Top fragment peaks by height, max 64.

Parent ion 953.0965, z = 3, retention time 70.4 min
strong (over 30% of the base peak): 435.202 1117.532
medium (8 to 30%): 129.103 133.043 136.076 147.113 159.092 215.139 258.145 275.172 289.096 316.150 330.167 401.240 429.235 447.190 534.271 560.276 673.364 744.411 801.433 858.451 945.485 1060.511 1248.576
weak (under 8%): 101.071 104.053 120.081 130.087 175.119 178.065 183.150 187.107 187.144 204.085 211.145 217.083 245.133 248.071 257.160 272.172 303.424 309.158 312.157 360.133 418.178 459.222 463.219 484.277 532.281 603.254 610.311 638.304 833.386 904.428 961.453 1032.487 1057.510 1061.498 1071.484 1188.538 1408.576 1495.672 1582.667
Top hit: ITDVMIC[Carbamidomethyl]AGASGVSSC[Carbamidomethyl]MGDSGGPLVC[Carbamidomethyl]QK
Conf.: 0.99
Next best: none
Theoretical neutral mass: 2856.2584 Da
Explained intensity: 82%
Bonds covered: 21 of 27
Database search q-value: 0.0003
Measured neutral mass: 2856.268 Da
Explained peaks: imm Q 101.071, imm M 104.053, y1-H2O 129.103, y1-NH3 130.087, imm C(cam) 133.043, y1 147.113, int(PL-CO) 183.150, int(VS) 187.107, a2 187.144, int(PL) 211.145, b2 215.139, int(TD) 217.083, int(MI) 245.133, int(SC[Carbamidomethyl]) 248.071, y2-H2O 257.160, y2-NH3 258.145, y2 275.172, int(C[Carbamidomethyl]Q) 289.096, b3-H2O 312.157, int(TDV) 316.150, b3 330.167, int(C[Carbamidomethyl]AGA) 360.133, a4 401.240, y3-NH3 418.178, b4 429.235, y3 435.202, int(TDVM) 447.190, a5 532.281, y4 534.271, b5 560.276, b6 673.364, y6 744.411, y7 801.433, b7 833.386, y8 858.451, b8 904.428, y9 945.485, b9 961.453, b10 1032.487, y10 1060.511, y11 1117.532, y12 1248.576, y15 1582.667

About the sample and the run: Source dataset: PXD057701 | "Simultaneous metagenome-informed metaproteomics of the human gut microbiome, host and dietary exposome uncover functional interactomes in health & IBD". Organisms in this study: Homo sapiens and Mus musculus. Digestion: trypsin. Fragmentation type: HCD.